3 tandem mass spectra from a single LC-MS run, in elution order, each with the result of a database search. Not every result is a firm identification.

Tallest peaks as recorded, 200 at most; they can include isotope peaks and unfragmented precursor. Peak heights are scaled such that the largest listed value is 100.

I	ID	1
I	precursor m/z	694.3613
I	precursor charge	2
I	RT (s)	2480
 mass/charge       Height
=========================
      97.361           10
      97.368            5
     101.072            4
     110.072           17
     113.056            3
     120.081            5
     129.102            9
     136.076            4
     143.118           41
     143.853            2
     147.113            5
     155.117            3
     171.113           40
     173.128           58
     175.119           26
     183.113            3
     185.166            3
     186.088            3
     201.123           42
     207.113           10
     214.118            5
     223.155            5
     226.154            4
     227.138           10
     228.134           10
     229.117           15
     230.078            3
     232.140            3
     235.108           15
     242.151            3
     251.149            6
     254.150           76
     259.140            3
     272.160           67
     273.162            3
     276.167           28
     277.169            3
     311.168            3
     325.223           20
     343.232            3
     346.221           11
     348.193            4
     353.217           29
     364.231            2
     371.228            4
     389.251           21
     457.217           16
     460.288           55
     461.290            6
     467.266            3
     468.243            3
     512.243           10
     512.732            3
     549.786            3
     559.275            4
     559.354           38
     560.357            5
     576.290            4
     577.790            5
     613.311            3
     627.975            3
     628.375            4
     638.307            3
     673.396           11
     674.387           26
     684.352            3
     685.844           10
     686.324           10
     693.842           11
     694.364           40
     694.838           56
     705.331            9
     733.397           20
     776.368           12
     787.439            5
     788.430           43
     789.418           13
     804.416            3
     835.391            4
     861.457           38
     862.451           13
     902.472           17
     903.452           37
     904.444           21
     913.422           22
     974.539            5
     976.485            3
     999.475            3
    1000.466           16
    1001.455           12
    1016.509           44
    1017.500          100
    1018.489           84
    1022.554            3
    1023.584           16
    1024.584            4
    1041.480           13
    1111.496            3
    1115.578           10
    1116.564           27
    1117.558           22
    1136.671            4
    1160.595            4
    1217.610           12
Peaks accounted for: 143.118 (a2), 171.113 (b2), 173.128 (int TV-CO), 175.119 (y1), 183.113 (int TV-H2O), 201.123 (int TV), 214.118 (int VN), 230.078 (int ND), 254.150 (b3-H2O), 259.140 (y2-NH3), 272.160 (b3), 273.162 (b3 isotope), 276.167 (y2), 277.169 (y2 isotope), 343.232 (a4), 353.217 (b4-H2O), 371.228 (b4), 389.251 (y3), 460.288 (y4), 461.290 (y4 isotope), 468.243 (b5-NH3), 559.354 (y5), 560.357 (y5 isotope), 674.387 (y6), 685.844 (prec-NH3 2+), 694.364 (prec 2+), 788.430 (y7), 903.452 (y8), 999.475 (b10), 1000.466 (y9-NH3), 1017.500 (y9), 1116.564 (y10), 1117.558 (y10 isotope), 1217.610 (y11)
Potential peptides: {"GLTVNDNN[Deamidated]VALTR": 0.80, "GLTVNDN[Deamidated]NVALTR": 0.15}
Neutral mass: 1386.708 Da

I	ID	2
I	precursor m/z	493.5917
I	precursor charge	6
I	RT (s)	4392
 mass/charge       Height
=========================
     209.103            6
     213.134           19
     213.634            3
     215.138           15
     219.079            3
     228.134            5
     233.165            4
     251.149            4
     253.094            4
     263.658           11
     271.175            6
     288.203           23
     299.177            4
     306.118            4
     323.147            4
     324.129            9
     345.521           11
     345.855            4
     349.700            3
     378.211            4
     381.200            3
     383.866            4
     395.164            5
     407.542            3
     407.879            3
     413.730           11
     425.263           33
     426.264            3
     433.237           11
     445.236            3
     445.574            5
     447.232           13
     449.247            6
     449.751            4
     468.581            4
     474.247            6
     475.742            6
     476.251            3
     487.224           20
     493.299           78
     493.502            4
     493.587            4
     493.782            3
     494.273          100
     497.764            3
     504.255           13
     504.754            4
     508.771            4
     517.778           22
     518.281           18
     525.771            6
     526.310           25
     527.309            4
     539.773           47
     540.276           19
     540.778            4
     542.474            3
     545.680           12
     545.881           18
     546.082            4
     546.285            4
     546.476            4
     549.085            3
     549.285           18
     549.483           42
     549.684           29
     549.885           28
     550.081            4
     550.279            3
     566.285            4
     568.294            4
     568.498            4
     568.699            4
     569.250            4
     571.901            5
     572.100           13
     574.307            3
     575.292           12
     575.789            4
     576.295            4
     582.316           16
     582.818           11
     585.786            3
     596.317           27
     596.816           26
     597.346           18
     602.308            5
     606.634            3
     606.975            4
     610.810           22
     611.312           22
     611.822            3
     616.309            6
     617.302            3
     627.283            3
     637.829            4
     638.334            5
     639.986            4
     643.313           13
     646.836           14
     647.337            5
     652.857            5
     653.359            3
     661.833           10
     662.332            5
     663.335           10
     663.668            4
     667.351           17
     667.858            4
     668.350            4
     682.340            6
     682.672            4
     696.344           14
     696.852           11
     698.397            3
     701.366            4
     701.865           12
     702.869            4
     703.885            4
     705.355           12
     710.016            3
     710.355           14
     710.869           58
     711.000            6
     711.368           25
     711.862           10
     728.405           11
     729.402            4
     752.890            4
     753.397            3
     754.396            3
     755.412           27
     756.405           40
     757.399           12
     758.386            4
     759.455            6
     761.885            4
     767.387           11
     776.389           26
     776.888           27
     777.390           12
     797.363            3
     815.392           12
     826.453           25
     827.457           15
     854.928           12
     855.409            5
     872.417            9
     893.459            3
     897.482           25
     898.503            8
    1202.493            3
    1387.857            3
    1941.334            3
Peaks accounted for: 209.103 (int HA), 213.134 (y3 2+), 213.634 (y3 2+ isotope), 215.138 (b2), 219.079 (int MS), 251.149 (int LH), 253.094 (int DH), 263.658 (y4 2+), 271.175 (y2-NH3), 288.203 (y2), 299.177 (y5 2+), 323.147 (int HGGA), 324.129 (int ADH), 345.521 (y10 3+), 345.855 (y10 3+ isotope), 349.700 (y6 2+), 378.211 (y7 2+), 383.866 (y11 3+), 395.164 (int ADHA), 407.542 (y12 3+), 407.879 (y12 3+ isotope), 413.730 (y8 2+), 425.263 (y3), 426.264 (y3 isotope), 445.236 (y13 3+), 449.247 (y9 2+), 449.751 (y9 2+ isotope), 474.247 (y14 3+), 487.224 (int TNRN[Deamidated]), 508.771 (y10-H2O 2+), 517.778 (y10 2+), 518.281 (y10 2+ isotope), 526.310 (y4), 527.309 (y4 isotope), 566.285 (y11-H2O 2+), 575.292 (y11 2+), 575.789 (y11 2+ isotope), 576.295 (y11 2+ 2nd isotope), 597.346 (y5), 602.308 (b12-H2O 2+), 610.810 (y12 2+), 611.312 (y12 2+ isotope), 637.829 (b13-H2O 2+), 638.334 (b13-H2O 2+ isotope), 646.836 (b13 2+), 647.337 (b13 2+ isotope), 667.351 (y13 2+), 667.858 (y13 2+ isotope), 698.397 (y6), 701.865 (y14-H2O 2+), 710.869 (y14 2+), 711.368 (y14 2+ isotope), 755.412 (y7), 758.386 (b7), 767.387 (y15-H2O 2+), 776.389 (y15 2+), 776.888 (y15 2+ isotope), 777.390 (y15 2+ 2nd isotope), 826.453 (y8), 827.457 (y8 isotope), 897.482 (y9)
Potential peptides: {"TLTNRN[Deamidated]GVLHGGAIMSLADHAAGTATHLR": 0.80, "TLTN[Deamidated]RNGVLHGGAIMSLADHAAGTATHLR": 0.10, "TLTNR[Deamidated]NGVLHGGAIMSLADHAAGTATHLR": 0.05}
Neutral mass: 2955.507 Da

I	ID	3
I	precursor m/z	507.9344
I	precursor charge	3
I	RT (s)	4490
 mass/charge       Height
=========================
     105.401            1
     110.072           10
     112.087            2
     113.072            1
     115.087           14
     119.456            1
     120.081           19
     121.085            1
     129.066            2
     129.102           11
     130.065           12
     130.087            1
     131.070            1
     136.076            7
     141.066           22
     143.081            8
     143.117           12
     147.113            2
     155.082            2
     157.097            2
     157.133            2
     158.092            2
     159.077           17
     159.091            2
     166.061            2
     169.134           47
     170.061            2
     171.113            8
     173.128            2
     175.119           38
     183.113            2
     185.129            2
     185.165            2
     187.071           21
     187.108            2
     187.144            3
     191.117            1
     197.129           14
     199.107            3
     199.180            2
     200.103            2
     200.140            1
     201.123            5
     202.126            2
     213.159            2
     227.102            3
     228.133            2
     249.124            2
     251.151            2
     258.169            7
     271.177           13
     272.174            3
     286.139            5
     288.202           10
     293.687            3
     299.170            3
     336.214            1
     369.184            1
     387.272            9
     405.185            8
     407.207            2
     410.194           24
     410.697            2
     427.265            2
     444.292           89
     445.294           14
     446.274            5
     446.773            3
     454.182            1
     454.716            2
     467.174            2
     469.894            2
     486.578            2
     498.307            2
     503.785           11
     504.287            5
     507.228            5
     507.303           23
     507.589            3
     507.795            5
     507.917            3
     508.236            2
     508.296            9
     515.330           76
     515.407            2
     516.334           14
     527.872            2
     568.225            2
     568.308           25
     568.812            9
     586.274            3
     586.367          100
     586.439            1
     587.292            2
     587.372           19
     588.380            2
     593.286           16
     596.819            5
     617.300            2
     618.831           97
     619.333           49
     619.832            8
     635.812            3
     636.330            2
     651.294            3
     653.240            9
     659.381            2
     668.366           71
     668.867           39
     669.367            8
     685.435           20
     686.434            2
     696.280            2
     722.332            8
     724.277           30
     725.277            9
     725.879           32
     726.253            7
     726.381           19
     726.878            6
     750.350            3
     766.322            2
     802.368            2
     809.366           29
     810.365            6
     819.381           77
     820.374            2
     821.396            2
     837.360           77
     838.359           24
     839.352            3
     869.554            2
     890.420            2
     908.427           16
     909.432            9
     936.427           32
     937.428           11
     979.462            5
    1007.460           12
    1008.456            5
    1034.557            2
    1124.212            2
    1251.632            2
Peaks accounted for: 112.087 (imm. R-NH3), 115.087 (int AA-CO), 129.066 (int AG), 129.102 (int GV-CO), 143.081 (int AA), 143.117 (int VA-CO), 157.097 (int GV), 157.133 (int AL-CO), 158.092 (y1-NH3), 159.077 (a2), 171.113 (int VA), 173.128 (int VT-CO), 175.119 (y1), 183.113 (int VT-H2O), 185.129 (int AL), 185.165 (int LV-CO), 187.071 (b2), 200.103 (int AAG), 201.123 (int VT), 202.126 (int VT isotope), 213.159 (int LV), 228.133 (int AGV), 258.169 (y5 2+), 271.177 (y2-NH3), 286.139 (b3), 288.202 (y2), 293.687 (y6 2+), 299.170 (int VAAG), 387.272 (y3), 427.265 (y4-NH3), 444.292 (y4), 445.294 (y4 isotope), 467.174 (int VTED[Cation:Na]), 498.307 (y5-NH3), 503.785 (y10 2+), 504.287 (y10 2+ isotope), 515.330 (y5), 516.334 (y5 isotope), 568.308 (y11 2+), 568.812 (y11 2+ isotope), 586.367 (y6), 587.372 (y6 isotope), 588.380 (y6 2nd isotope), 618.831 (y12 2+), 619.333 (y12 2+ isotope), 619.832 (y12 2+ 2nd isotope), 653.240 (b6), 668.366 (y13 2+), 668.867 (y13 2+ isotope), 669.367 (y13 2+ 2nd isotope), 685.435 (y7), 686.434 (y7 isotope), 696.280 (a7), 724.277 (b7), 725.277 (b7 isotope), 725.879 (y14 2+), 726.381 (y14 2+ isotope), 726.878 (y14 2+ 2nd isotope), 809.366 (a8), 810.365 (a8 isotope), 837.360 (b8), 838.359 (b8 isotope), 869.554 (y9), 908.427 (a9), 909.432 (a9 isotope), 936.427 (b9), 937.428 (b9 isotope), 1007.460 (b10), 1008.456 (b10 isotope)
Potential peptides: {"ADVTEDALVAAGVIR and a sodium ion in place of a proton (+21.982 Da), position not fixed by the fragments": 0.90}
Neutral mass: 1520.781 Da

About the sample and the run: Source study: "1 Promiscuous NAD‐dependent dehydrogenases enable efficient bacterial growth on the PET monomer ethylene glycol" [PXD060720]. This sample is of Paracoccus denitrificans SD1 origin. Sample conditions: material: cells. Enzymatic digestion was performed using trypsin. Spectra from Orbitrap Exploris 480, fragmentation method HCD.